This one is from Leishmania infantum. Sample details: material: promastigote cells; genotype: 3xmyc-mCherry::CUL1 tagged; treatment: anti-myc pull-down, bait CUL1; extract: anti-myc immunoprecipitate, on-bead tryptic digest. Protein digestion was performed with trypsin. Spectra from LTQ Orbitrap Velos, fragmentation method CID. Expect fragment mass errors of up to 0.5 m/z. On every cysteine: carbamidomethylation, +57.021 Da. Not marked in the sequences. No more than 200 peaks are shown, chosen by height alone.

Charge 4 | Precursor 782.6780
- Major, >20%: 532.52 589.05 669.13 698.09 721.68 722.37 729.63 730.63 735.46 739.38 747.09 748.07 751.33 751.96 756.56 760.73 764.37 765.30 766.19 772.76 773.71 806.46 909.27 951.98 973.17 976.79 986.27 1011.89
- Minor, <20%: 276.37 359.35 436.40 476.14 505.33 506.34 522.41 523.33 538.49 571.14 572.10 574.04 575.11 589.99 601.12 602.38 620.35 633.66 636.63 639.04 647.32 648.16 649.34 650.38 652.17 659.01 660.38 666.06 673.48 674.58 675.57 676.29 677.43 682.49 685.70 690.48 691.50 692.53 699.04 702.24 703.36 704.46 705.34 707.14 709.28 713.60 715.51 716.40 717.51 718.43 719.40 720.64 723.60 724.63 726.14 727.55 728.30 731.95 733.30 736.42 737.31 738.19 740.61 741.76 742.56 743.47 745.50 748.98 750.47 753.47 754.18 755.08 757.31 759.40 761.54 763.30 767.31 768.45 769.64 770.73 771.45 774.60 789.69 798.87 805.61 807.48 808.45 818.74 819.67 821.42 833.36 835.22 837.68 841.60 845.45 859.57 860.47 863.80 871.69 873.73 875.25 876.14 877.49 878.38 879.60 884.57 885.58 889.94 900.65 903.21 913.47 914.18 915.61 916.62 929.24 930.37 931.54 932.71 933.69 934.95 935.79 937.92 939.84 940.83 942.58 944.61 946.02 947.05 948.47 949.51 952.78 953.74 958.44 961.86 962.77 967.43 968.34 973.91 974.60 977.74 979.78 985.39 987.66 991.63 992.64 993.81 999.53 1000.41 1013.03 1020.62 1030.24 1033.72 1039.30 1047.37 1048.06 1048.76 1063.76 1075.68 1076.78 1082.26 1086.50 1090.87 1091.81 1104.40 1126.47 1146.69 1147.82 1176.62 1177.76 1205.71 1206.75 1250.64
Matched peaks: 276.37: y2 +TR, 620.35: y5 +DTQ, 735.46: y6 +D, 806.46: y7 +A, 877.49: y8 +A, 948.47: y9 +A, 1205.71: y12 +VSA, 976.79: y19(2+), 721.68: b7, 1063.76: b10 +TQL, 532.52: b10(2+), 589.05: b11(2+) +I, 1011.89: b19(2+), 1090.87: b21(2+) +SA, 751.33: b22(3+) +A, 909.27: b27(3+), 951.98: b28(3+) +Q, 736.42: y6 isotope, 807.48: y7 isotope, 878.38: y8 isotope, 949.51: y9 isotope, 1206.75: y12 isotope
Sequences that fit:
  VRPAVTPTQLIPPRPTPTVSAAAADDTQTR [99%]
Elemental formula: C135H227N41O44
Theoretical neutral mass: 3126.6786 Da
Backbone bonds with an ion: 12 of 29
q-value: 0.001
Organism: Leishmania infantum
Observed mass: 3126.683 Da
Residues the ladder does not order: V1-P7, T8-L10, P12-T18, S20-A21, D26-T27, T29-R30